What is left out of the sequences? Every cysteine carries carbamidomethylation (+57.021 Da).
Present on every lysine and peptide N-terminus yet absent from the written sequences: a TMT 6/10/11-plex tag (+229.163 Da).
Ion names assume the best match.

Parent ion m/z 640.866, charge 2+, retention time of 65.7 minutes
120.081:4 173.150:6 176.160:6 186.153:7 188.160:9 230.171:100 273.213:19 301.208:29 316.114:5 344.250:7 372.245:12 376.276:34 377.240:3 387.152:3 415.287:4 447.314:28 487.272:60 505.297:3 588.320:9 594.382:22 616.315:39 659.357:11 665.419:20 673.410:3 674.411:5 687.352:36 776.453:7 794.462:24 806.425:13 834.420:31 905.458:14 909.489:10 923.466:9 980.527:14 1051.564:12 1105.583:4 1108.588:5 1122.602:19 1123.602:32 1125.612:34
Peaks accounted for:
376.28: y1+ +K
447.31: y2+ +A
594.38: y3+ +F
665.42: y4+ +A
794.46: y5+ +E
909.49: y6+ +D
980.53: y7+ +A
301.21: b1+ +A
372.25: b2+ +A
487.27: b3+ +D
616.32: b4+ +E
687.35: b5+ +A
834.42: b6+ +F
905.46: b7+ +A
776.45: y5-H2O+
273.21: a1+
344.25: a2+
588.32: a4+
659.36: a5+
806.43: a6+
316.11: internal ADE
387.15: internal ADEA
120.08: imm(F)
230.17: whole tag
Interpretation: AADEAFAK (confident, 99%)
Formula: C52[13C]8H95N11[15N]2O17 | Matched intensity: 77% | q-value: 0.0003 | Precursor neutral mass: 1279.717 Da | Residues the ladder does not order: none

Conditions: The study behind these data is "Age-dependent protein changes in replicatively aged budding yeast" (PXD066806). Sample from Saccharomyces cerevisiae. Nuclei isolated with a kit, bead-beaten in urea buffer, reduced, alkylated, methanol/chloroform precipitated, trypsin digested, C18 desalted, TMT labelled and pooled; nano C18 LC, 2 h gradient, Q Exactive HF-X, HCD MS2. Sample details: strain: BY4743 (diploid); material: isolated nuclei. Digestion was done with trypsin.